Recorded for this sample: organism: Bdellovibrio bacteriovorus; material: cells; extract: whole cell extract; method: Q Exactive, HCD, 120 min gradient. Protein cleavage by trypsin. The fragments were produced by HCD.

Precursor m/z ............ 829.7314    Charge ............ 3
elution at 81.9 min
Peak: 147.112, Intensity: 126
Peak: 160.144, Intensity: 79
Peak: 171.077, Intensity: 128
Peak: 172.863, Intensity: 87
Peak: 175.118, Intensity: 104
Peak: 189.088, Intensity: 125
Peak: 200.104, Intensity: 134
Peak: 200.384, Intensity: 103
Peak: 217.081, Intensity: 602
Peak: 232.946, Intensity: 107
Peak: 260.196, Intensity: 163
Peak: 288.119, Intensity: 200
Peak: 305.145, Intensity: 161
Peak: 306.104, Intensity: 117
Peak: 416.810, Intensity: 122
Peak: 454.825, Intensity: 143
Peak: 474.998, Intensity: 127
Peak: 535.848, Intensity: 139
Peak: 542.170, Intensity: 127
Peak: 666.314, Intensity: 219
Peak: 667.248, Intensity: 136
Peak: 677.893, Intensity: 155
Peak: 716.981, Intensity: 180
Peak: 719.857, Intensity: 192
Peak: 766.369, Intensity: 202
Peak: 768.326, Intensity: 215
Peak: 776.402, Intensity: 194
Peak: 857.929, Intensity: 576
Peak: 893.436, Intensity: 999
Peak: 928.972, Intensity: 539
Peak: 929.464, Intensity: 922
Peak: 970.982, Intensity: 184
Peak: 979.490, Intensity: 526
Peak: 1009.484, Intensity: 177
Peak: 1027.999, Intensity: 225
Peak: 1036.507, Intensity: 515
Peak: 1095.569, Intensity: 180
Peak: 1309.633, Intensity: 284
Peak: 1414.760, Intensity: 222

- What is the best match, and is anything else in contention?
  TDAQNTAAYIGNGDRAETYTGGLK
Posterior probability: 99%

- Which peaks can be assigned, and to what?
  m/z 147.112: y1
m/z 260.196: y2
m/z 1095.569: y10
m/z 719.857: y14++
m/z 776.402: y15++
m/z 857.929: y16++
m/z 893.436: y17++
m/z 928.972: y18++
m/z 979.490: y19++
m/z 1036.507: y20++
m/z 217.081: b2
m/z 288.119: b3
m/z 970.982: y19-NH3++
m/z 1027.999: y20-NH3++
m/z 189.088: a2
m/z 200.104: int. AQ

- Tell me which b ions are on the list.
  b2 and b3.

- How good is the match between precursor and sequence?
  Calculated m/z 829.7297 implies an error of +2.0 ppm.

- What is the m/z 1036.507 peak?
  What appears at m/z 1036.507 is y20++, namely the last 20 residues (NTAAYIGNGDRAETYTGGLK), charge 2+.